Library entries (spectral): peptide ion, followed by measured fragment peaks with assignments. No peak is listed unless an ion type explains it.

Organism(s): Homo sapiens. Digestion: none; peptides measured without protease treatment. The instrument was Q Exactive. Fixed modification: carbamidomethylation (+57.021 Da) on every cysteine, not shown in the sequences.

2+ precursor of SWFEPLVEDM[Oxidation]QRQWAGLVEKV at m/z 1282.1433
120.081 2 immonium F
159.091 4 immonium W
229.154 1 y(2)-17
246.124 3 a(2)
246.181 4 y(2)
274.119 11 b(2)
357.212 2 y(3)-18
375.224 3 y(3)
421.185 3 b(3)
474.292 3 y(4)
550.231 2 b(4)
554.280 1 internal PLVED
644.396 2 y(6)
715.440 1 y(7)
760.363 1 b(6)
859.430 1 b(7)
901.512 1 y(8)
1007.517 2 y(17)(2+)
1159.536 1 b(19)(2+)
1273.633 3 precursor-17(2+)
1313.745 1 y(11)
1460.759 1 y(12)
1575.787 1 y(13)
1704.833 2 y(14)
1919.863 2 b(15)
2014.010 12 y(17)
2189.050 3 b(18)
2563.258 100 precursor
Probability: 0.90

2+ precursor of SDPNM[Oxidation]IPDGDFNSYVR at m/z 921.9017
175.119 2 y(1)
212.103 6 internal PN
262.085 2 internal NM[Oxidation]
359.138 16 internal PNM[Oxidation]
414.162 1 b(4)
472.223 8 internal PNM[Oxidation]I
543.185 2 b(5)-18
544.175 2 b(5)-17
561.197 10 b(5)
610.281 4 b(6)-64
646.288 3 a(6)
656.271 2 b(6)-18
657.261 3 b(6)-17
674.281 10 b(6)
785.393 6 y(6)
957.439 12 y(8)
1072.478 3 y(9)
1151.504 3 y(10)-18
1169.525 100 y(10)
1282.607 10 y(11)
1429.638 2 y(12)
1576.738 5 y(14)-64
1640.735 21 y(14)
Probability: 0.99

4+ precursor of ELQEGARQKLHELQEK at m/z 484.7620
101.069 5 immonium Q
102.056 2 a(1)
110.072 2 immonium H
129.066 3 internal GA
129.103 6 y(1)-18
130.087 3 y(1)-17
147.113 3 y(1)
215.139 5 a(2)
225.124 4 b(2)-18
242.149 2 internal LQ
258.109 2 internal QE
258.146 1 y(2)-18
276.155 1 y(2)
353.181 4 b(3)-18
517.294 3 y(4)
567.818 1 y(9)-18(2+)
636.845 1 b(11)-18(2+)
645.851 3 b(11)(2+)
646.344 5 y(5)
774.904 1 y(13)-17(2+)
783.407 11 y(6)
1273.670 5 b(11)-17
1401.728 4 b(12)-18
1436.788 34 y(12)
1547.832 13 y(13)-18
1565.845 39 y(13)
1676.875 100 y(14)-17
1693.896 25 y(14)
Probability: 0.99